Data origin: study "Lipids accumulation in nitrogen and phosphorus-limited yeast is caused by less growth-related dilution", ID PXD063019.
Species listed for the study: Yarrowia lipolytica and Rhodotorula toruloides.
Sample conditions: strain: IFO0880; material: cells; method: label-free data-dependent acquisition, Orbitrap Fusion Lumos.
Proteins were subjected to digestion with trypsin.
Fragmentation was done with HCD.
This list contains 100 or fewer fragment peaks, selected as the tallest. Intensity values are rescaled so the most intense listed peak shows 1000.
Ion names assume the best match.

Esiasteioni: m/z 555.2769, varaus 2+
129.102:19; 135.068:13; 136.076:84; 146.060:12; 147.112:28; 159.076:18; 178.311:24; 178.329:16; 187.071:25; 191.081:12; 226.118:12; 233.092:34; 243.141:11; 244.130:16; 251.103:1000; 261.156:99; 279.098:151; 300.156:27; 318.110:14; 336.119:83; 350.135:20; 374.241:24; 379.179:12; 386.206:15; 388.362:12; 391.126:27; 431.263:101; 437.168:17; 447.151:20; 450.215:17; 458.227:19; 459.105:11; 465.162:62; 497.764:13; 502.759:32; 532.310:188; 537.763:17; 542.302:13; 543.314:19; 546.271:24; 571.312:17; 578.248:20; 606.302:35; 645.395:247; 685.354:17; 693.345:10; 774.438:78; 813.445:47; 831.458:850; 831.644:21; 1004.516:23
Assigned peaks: y_1-H2O (129.102), Imm-Y (136.076), y_1 (147.112), TG internal (159.076), GE internal (187.071), y_2-NH3 (244.130), a_2 (251.103), y_2 (261.156), b_2 (279.098), GEL internal (300.156), b_3-H2O (318.110), b_3 (336.119), YGE internal (350.135), y_3 (374.241), TGLN internal (386.206), y_4 (431.263), a_4 (437.168), b_4-H2O (447.151), b_4 (465.162), y_9^2 (497.764), y_5 (532.310), precursor-H2O^2 (546.271), b_5 (578.248), y_6 (645.395), y_7 (774.438), y_8-H2O (813.445), y_8 (831.458)
Top candidate: DYGELTGLNK - secure, 99%
PTMs: none; Elemental formula: C48H76N12O18; Theoretical neutral mass: 1108.5401 Da; Mass error: -0.7 ppm; Matched intensity: 88%; Bond coverage: 9 of 9; Observed mass: 1108.539 Da; Residues the ladder does not order: none